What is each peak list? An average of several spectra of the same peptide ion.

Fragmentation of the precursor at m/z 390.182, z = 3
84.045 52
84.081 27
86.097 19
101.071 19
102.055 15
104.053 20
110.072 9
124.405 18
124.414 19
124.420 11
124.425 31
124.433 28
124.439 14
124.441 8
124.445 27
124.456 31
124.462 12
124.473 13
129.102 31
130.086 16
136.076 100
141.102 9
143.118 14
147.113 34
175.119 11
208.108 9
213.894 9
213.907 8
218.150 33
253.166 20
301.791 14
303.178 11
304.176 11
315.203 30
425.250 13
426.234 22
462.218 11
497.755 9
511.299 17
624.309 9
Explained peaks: y1 = 147.113; y2 = 218.150; y3 = 315.203; y1-H2O = 129.102; y1-NH3 = 130.086; y4-H2O = 425.250; y4-NH3 = 426.234; immonium Q-NH3 = 84.045; immonium K-NH3 = 84.081; immonium Q = 101.071; immonium M = 104.053; immonium Y = 136.076
Candidates: {"MTDNTYQPAK": "strong, 90%"}
Modifications: none
Chemical formula: C49H77N13O18S
Calculated mass: 1167.5230 Da
Cleavages seen: 3 of 9
Taxon: Escherichia coli

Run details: The sample originates from Escherichia coli. Fragmentation by HCD.